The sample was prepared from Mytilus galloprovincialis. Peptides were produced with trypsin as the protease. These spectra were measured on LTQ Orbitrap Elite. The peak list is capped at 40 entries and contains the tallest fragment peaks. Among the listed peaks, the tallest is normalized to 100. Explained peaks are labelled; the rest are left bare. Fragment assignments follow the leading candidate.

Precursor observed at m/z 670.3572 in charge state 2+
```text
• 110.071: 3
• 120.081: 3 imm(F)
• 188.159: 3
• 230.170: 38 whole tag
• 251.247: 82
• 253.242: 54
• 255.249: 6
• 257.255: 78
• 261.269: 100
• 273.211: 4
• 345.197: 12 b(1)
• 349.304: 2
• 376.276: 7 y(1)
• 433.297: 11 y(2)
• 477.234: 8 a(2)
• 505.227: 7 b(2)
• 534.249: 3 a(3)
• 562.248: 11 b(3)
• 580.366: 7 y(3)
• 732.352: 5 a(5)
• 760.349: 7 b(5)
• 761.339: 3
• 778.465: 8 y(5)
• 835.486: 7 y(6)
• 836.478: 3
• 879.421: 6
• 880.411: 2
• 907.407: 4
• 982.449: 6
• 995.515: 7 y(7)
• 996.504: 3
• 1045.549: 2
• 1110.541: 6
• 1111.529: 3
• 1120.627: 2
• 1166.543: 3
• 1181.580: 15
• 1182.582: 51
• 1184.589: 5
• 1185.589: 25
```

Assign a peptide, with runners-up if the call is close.
[+229.1629]-DC[+57.0215]GPTFGK[+229.1629] (confidence 99%)

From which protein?
TLDc domain-containing protein (MGAL_10B090142, A0A8B6D4H3), residues 115 to 122.

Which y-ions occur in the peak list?
y1, y2, y3, y5, y6 and y7.

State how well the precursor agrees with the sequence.
m/z calculated: 670.3577. Resulting error: -0.7 ppm.

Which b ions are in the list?
b1, b2, b3 and b5.